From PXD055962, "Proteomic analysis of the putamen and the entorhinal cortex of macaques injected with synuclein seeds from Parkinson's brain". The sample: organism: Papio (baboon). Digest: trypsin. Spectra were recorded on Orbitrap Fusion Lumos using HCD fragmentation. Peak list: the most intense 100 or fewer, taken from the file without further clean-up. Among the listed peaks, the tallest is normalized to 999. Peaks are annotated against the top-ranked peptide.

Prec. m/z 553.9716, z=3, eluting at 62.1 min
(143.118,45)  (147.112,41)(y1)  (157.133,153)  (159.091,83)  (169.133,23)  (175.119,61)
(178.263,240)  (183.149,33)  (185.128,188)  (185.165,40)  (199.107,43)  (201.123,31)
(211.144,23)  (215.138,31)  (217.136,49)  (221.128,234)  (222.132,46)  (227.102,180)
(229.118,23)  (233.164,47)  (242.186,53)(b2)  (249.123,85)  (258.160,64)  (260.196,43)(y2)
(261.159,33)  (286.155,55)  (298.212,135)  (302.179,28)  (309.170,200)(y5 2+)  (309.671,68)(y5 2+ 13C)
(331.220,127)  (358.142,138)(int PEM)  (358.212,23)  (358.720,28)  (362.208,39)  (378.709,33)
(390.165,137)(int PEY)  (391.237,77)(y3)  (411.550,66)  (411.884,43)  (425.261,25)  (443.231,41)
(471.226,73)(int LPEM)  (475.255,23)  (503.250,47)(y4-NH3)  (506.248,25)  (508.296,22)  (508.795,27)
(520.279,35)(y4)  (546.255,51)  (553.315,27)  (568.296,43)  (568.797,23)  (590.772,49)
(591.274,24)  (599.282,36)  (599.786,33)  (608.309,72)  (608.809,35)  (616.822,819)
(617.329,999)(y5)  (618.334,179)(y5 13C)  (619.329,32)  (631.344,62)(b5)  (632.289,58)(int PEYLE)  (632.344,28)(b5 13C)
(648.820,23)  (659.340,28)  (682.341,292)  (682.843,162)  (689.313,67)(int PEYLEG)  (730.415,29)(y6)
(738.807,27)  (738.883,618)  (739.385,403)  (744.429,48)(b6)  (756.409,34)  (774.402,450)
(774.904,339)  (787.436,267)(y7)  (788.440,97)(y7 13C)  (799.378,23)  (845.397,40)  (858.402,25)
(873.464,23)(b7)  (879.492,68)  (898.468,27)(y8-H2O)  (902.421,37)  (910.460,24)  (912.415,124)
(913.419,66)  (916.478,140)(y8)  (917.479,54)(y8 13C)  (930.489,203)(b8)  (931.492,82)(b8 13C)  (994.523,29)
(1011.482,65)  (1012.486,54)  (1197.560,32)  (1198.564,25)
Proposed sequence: LKPEYLEGLPEMLK - 99%
Mods: none
Calculated mass: 1658.8953 Da
Matched intensity: 33%
Cleavages seen: 10 of 13
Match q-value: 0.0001
Looks chimeric with: TFLVWVNEEDHLR [z=3] - y1 175.119, b2 249.123, b3 362.208, y3 425.261, y7 912.415, y8 1011.482, y9 1197.560